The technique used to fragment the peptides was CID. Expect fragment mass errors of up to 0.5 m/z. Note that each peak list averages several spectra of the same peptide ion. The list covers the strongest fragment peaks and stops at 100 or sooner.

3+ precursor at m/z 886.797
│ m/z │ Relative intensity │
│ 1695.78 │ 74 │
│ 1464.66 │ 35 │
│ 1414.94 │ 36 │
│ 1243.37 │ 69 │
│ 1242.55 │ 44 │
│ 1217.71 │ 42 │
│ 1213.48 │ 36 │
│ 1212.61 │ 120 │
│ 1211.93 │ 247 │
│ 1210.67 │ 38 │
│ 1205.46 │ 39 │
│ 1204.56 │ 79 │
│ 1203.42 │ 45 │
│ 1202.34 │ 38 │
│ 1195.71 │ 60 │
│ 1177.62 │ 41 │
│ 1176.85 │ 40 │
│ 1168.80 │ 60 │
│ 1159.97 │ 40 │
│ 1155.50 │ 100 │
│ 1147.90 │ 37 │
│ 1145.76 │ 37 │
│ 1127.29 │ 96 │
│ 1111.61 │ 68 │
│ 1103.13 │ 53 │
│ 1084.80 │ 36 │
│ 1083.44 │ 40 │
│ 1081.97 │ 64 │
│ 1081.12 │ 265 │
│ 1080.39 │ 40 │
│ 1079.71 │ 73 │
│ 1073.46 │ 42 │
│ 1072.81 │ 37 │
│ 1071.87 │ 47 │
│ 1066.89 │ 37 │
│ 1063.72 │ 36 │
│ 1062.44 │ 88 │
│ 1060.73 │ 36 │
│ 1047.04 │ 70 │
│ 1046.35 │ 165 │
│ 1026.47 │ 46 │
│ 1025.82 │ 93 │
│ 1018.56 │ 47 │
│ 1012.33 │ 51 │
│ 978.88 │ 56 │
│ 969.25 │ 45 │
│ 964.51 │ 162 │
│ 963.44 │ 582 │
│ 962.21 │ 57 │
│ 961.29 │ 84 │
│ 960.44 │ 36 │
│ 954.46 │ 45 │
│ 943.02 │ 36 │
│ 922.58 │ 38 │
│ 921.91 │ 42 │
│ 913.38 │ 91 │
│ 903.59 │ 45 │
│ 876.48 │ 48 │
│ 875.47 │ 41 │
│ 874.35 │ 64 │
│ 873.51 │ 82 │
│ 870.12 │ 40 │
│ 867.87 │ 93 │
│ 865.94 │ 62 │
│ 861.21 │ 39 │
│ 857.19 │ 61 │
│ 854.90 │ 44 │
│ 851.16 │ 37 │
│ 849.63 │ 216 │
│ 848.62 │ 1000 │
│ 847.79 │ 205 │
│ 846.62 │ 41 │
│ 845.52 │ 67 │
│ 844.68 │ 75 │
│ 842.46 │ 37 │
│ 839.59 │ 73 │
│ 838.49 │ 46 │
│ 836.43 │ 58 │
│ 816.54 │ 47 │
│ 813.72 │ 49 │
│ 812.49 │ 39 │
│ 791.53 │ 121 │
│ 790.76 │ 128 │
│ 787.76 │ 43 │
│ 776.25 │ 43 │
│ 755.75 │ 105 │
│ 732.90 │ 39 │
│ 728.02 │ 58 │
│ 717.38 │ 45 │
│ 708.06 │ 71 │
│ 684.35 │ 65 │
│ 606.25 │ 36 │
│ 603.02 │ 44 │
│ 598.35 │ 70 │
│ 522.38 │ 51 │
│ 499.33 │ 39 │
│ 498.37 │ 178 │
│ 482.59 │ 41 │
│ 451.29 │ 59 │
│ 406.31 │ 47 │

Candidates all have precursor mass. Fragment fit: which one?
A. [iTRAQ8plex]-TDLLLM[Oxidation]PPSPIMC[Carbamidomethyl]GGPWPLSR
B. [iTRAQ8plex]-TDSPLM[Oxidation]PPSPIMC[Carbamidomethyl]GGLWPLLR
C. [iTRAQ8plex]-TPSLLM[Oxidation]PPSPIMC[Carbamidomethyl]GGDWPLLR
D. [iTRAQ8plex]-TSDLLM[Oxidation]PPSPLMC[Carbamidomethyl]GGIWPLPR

C
Count of matched b and y ions: 4 for A, 11 for B, 17 for C and 10 for D.

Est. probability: 99%
Annotation:
406.31	b1
498.37	y4
499.33	y4 isotope
684.35	y5
790.76	y14-H2O++
816.54	b5
848.62	y15++
873.51	b13++
913.38	y8
963.44	b6
964.51	b6 isotope
1073.46	y9
1081.12	b17++
1127.29	y20++
1204.56	y10
1205.46	y10 isotope
1695.78	y15